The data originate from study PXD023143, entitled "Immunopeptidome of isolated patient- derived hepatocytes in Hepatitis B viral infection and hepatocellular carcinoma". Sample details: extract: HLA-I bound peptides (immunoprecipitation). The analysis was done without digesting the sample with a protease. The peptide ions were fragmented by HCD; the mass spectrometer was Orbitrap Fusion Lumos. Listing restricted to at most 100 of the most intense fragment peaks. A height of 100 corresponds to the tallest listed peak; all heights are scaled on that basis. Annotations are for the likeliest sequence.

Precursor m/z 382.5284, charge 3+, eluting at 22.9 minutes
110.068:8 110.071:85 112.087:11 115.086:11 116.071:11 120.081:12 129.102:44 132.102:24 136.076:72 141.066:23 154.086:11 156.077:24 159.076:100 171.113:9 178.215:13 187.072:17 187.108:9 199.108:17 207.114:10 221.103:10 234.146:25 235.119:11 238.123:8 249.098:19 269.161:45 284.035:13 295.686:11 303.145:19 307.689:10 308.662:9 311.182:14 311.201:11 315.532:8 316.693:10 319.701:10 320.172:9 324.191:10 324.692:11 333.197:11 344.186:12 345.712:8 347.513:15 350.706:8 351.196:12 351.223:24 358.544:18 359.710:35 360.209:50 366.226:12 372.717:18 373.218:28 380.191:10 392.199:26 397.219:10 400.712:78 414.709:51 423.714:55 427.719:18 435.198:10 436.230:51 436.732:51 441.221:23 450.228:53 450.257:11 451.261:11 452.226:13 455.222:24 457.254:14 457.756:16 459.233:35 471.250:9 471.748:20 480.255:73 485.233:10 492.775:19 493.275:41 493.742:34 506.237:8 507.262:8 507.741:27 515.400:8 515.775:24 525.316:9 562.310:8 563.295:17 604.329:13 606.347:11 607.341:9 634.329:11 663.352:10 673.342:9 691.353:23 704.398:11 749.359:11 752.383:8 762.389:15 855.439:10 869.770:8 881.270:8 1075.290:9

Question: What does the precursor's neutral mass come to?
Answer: 1144.563 Da, which is the difference m/z − 1.00728 multiplied by 3.

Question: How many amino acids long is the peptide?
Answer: Residues: 9.

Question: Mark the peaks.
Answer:
mz,ion
132.10,y1
269.16,y2
397.22,y3
525.32,y4
480.26,y7++
515.78,y8++
344.19,y8+++
187.07,b2
506.24,b4
749.36,b6
507.74,b8++
380.19,y3-NH3
471.25,y7-H2O++
471.75,y7-NH3++
507.26,y8-NH3++
159.08,a2
435.20,int YRD
563.30,int YRDK
110.07,H immonium
112.09,R-NH3 immonium
136.08,Y immonium

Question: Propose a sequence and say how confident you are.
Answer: DAYRDKQHI, confident